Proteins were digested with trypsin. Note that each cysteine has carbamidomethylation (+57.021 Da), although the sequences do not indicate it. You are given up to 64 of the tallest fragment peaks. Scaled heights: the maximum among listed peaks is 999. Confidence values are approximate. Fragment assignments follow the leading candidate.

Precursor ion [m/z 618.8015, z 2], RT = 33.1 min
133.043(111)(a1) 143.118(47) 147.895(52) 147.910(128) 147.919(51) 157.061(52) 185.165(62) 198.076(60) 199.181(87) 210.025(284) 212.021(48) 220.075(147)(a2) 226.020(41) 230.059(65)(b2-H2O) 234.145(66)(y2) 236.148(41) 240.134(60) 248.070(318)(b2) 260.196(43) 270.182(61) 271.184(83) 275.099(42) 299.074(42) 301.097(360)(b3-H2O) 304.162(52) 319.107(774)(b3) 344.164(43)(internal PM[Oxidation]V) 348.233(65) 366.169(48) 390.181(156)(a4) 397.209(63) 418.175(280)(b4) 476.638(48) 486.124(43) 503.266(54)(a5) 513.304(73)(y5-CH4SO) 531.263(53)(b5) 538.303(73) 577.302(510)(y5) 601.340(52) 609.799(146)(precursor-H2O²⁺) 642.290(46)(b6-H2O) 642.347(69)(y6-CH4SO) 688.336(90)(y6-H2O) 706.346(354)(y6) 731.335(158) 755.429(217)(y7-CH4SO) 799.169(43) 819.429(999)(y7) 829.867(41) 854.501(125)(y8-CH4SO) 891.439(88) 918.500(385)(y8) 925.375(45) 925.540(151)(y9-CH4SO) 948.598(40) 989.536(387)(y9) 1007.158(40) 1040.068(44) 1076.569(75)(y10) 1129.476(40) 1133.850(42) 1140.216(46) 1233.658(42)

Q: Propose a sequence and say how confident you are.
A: CSAVIEPM[Oxidation]VSK (confident, 99%)